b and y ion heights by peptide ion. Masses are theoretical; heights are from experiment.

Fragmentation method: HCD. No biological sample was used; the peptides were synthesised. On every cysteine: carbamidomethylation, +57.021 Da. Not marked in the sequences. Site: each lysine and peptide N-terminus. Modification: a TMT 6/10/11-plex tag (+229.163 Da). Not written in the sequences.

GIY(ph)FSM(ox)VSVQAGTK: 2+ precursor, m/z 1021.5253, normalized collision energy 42
(287.192) 100 b1
(376.276) 100 y1
(400.276) 77 b2
(477.323) 26 y2
(534.345) 70 y3
(605.382) 58 y4
(643.305) 48 b3
(733.441) 36 y5
(790.374) 24 b4
(832.509) 21 y6
(877.406) 23 b5
(919.541) 37 y7
(1018.609) 11 y8

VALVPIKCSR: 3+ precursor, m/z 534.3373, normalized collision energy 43
(175.119) 35 y1
(262.151) 8 y2
(329.239) 46 b1
(390.223) 3 y4++
(400.276) 82 b2
(422.182) 7 y3
(495.292) 45 y6++
(513.360) 100 b3
(544.826) 12 y7++
(590.415) 6 b7++
(601.368) 5 y8++
(612.428) 50 b4
(636.887) 24 y9++
(670.430) 2 b8++
(713.946) 6 b9++
(779.440) 4 y4
(822.565) 3 b6
(892.524) 4 y5
(989.576) 50 y6
(1088.645) 8 y7
(1201.729) 3 y8
(1272.766) 6 y9

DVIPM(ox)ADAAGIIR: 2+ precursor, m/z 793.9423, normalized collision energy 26
(175.119) 13 y1
(345.197) 21 b1
(444.266) 35 b2
(458.309) 2 y4
(515.771) 4 y10++
(529.346) 14 y5
(557.350) 100 b3
(572.313) 1 y11++
(600.383) 57 y6
(654.402) 1 b4
(715.410) 2 y7
(786.447) 20 y8
(801.438) 1 b5
(872.475) 1 b6
(987.502) 26 b7
(1030.535) 61 y10
(1058.539) 1 b8
(1129.576) 2 b9
(1143.619) 11 y11
(1186.598) 4 b10
(1242.688) 8 y12
(1299.682) 3 b11
(1412.766) 4 b12

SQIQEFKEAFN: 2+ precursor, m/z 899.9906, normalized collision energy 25
(317.202) 10 b1
(445.261) 15 b2
(558.345) 25 b3
(660.390) 30 b7++
(686.403) 15 b4
(724.911) 70 b8++
(760.430) 70 b9++
(815.446) 20 b5
(833.964) 100 b10++
(837.467) 10 y5
(962.514) 10 b6
(984.535) 15 y6
(1113.578) 5 y7
(1241.636) 10 y8

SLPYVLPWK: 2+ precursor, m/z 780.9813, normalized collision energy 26
(317.202) 17 b1
(376.276) 17 y1
(430.286) 100 b2
(562.355) 2 y2
(566.342) 4 y7++
(622.884) 4 y8++
(659.408) 85 y3
(690.402) 12 b4
(772.492) 39 y4
(789.471) 30 b5
(871.560) 7 y5
(902.555) 73 b6
(1034.624) 3 y6
(1131.676) 81 y7
(1185.687) 3 b8
(1244.760) 4 y8

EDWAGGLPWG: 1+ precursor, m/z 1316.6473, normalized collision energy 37
(262.119) 4 y2
(359.171) 7 y3
(359.213) 14 b1
(474.240) 97 b2
(660.319) 35 b3
(731.356) 27 b4
(788.378) 40 b5
(845.399) 100 b6
(958.483) 15 b7
(1055.536) 1 b8

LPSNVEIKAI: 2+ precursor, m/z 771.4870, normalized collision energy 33
(343.254) 100 b1
(440.307) 1 b2
(527.339) 1 b3
(560.397) 11 y3
(600.363) 9 y9++
(641.382) 3 b4
(670.421) 17 b8++
(673.481) 8 y4
(705.940) 15 b9++
(740.450) 3 b5
(802.524) 6 y5
(869.493) 5 b6
(901.592) 2 y6
(982.577) 3 b7
(1015.635) 1 y7
(1102.667) 2 y8
(1199.720) 37 y9